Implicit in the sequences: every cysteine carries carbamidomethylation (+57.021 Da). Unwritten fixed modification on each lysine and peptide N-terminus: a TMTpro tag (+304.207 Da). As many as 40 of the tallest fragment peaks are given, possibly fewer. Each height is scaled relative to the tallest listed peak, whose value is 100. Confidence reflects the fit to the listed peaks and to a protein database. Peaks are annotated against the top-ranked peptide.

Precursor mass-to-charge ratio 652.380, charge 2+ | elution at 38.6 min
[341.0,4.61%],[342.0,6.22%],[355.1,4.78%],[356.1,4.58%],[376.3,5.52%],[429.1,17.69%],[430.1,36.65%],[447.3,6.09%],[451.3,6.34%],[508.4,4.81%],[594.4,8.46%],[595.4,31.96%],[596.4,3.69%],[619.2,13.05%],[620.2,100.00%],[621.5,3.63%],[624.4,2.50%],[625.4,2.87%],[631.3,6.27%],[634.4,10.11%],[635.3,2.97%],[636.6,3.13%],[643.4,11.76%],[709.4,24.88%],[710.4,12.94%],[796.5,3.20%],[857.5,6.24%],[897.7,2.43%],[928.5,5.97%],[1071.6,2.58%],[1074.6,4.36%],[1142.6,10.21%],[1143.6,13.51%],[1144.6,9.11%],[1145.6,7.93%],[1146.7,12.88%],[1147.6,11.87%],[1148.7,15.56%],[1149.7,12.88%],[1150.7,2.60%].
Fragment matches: y1 451.3; y3 595.4; precursor-H2O²⁺ 643.4; b4 709.4; b4+i 710.4
Possible peptides:
  M(+15.99)GSLGSK 0.85
Mods: oxidation on M1 | Formula: C43[13C]14H100N10[15N]4O17S | Bond coverage: 2 of 6

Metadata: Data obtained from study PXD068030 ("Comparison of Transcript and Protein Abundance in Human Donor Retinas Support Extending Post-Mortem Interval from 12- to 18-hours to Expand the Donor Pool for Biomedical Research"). Derived from Homo sapiens. Experimental condition: material: retina (macular punch inferior to fovea); mixed in multiplex: post-mortem interval 12 h and 18 h, 7 donors; fraction: high pH fraction 30% acetonitrile. The proteins were cleaved with trypsin. Tandem mass spectra were obtained on Orbitrap Eclipse by means of CID fragmentation. Fragment masses are of low resolution, good to about 0.5 m/z.